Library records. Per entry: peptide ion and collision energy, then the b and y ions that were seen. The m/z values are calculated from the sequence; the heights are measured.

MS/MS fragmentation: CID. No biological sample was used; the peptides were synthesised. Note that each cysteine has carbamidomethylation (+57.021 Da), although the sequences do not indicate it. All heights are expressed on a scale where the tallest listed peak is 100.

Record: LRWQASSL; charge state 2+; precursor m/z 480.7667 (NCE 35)
219.134	63	y2
270.192	43	b2
306.166	31	y3
371.703	9	b6²⁺
377.203	26	y4
415.219	77	b7²⁺
424.225	3	y7²⁺
456.272	6	b3
505.262	3	y5
584.330	63	b4
655.367	94	b5
691.341	34	y6
742.399	100	b6
829.432	63	b7

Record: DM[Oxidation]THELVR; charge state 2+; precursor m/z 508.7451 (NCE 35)
175.119	23	y1
263.070	23	b2
274.187	16	y2
327.190	21	y5²⁺
364.117	11	b3
377.714	39	y6²⁺
387.271	36	y3
451.232	100	y7²⁺
501.176	21	b4
516.314	50	y4
630.219	21	b5
653.373	71	y5
743.303	15	b6
754.421	82	y6
842.371	34	b7

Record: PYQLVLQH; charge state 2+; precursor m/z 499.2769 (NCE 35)
156.077	20	y1
248.648	8	y4²⁺
261.123	38	b2
284.135	10	y2
369.219	5	y6²⁺
389.182	67	b3
397.219	55	y3
450.751	13	y7²⁺
502.266	6	b4
601.334	57	b5
609.372	100	y5
714.419	20	b6
737.430	76	y6
842.477	18	b7
900.494	17	y7

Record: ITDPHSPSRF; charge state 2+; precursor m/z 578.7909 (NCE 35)
166.086	2	y1
215.139	1	b2
322.187	2	y2
330.166	3	b3
365.685	18	y6²⁺
374.685	1	b7²⁺
409.219	1	y3
414.212	100	y7²⁺
471.725	10	y8²⁺
496.251	52	b9²⁺
506.272	30	y4
522.249	13	y9²⁺
564.278	16	b5
593.304	27	y5
651.310	9	b6
730.363	5	y6
827.416	22	y7
942.443	6	y8
991.496	7	b9
1043.490	1	y9

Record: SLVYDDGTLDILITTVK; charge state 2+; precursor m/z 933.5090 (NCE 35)
300.192	9	b3
347.229	11	y3
448.277	48	y4
451.781	2	y8²⁺
463.255	14	b4
558.847	1	y10²⁺
561.361	35	y5
578.282	8	b5
674.445	53	y6
693.309	25	b6
750.330	5	b7
783.917	54	y14²⁺
787.529	27	y7
833.451	100	y15²⁺
851.378	19	b8
889.993	22	y16²⁺
902.556	95	y8
964.462	12	b9
1015.640	53	y9
1079.489	13	b10
1116.688	24	y10
1173.709	59	y11
1192.573	22	b11
1288.736	41	y12
1305.657	19	b12
1403.763	68	y13
1418.741	30	b13
1519.789	13	b14
1566.826	62	y14
1665.895	5	y15
1719.905	4	b16